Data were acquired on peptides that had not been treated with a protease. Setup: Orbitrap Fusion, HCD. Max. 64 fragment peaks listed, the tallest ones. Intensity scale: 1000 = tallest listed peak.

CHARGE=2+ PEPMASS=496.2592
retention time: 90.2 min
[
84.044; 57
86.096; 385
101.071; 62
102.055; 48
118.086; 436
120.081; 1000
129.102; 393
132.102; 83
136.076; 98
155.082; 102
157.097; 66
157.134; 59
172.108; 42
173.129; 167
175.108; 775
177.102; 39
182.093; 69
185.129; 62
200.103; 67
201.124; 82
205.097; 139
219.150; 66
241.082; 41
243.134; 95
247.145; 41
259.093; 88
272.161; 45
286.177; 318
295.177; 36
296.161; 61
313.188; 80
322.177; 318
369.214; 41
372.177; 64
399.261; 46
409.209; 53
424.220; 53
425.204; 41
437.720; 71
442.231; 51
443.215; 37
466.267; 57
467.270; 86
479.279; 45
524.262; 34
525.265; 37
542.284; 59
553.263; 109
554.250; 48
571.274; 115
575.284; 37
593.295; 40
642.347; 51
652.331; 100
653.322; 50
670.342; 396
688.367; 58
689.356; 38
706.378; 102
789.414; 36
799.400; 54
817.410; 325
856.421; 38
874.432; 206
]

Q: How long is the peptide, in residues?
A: Residue count: 9.

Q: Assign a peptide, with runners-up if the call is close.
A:
1) QALEEVFGV: 0.99

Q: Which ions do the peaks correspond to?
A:
120.081 → immonium F
175.108 → y2
118.086 → y1
670.342 → b6
86.096 → immonium L/I
817.410 → b7
322.177 → y3
874.432 → b8
205.097 → internal-FG
571.274 → b5
553.263 → b5-H2O
652.331 → b6-H2O
243.134 → internal-LE
259.093 → internal-EE
313.188 → b3
182.093 → b2-H2O
200.103 → b2
157.097 → y2-H2O
219.150 → internal-VF-CO
372.177 → internal-LEE
101.071 → a1
185.129 → internal-AL
296.161 → b3-NH3
157.134 → internal-AL-CO
84.044 → immonium E-H2O
799.400 → b7-H2O
424.220 → b4-H2O
642.347 → a6
442.231 → b4
102.055 → immonium E
554.250 → b5-NH3
172.108 → a2
425.204 → b4-NH3
241.082 → internal-EE-H2O
247.145 → internal-VF
177.102 → internal-FG-CO
856.421 → b8-H2O
443.215 → internal-ALEE
295.177 → b3-H2O
789.414 → a7
Another precursor seems to contribute: SLYTQIPGL, 2+, precursor 496.28. Ions: y1 132.102, b2 201.124, y3 286.177, y4 399.261, b5 593.295, b6 706.378